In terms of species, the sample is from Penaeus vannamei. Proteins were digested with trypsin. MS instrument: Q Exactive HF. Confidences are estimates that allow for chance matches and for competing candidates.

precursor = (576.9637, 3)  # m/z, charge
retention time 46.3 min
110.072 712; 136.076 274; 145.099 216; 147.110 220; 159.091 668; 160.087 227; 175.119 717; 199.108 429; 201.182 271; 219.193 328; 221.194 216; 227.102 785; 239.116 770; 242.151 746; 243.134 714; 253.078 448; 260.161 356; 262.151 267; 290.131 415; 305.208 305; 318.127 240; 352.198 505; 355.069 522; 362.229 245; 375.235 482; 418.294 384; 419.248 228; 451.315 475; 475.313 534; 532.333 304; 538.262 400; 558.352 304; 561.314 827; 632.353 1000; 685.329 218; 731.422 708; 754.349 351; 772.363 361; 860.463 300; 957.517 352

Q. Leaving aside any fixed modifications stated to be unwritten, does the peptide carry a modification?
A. The answer is no.

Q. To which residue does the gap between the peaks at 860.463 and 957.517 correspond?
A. The spacing comes out at 97.054. That corresponds to proline (P), residue mass 97.053.

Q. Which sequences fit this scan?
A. THIADFSPEVAWVTR, probability 0.99

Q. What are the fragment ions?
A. 110.072 = imm. H; 159.091 = imm. W; 175.119 = y1+; 199.108 = int(PE-CO); 227.102 = int(PE); 239.116 = b2+; 352.198 = b3+; 375.235 = y3+; 538.262 = b5+; 561.314 = y4+; 632.353 = y5+; 685.329 = b6+; 731.422 = y6+; 754.349 = b7-H2O+; 772.363 = b7+; 860.463 = y7+; 957.517 = y8+

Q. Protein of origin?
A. Putative glutamyl-tRNA synthetase, cytoplasmic (C7M84_020511, A0A3R7P5C3), residues 1174 to 1188.

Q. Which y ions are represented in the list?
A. y1, y3, y4, y5, y6, y7 and y8.

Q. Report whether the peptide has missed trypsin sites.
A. Missed cleavages: none.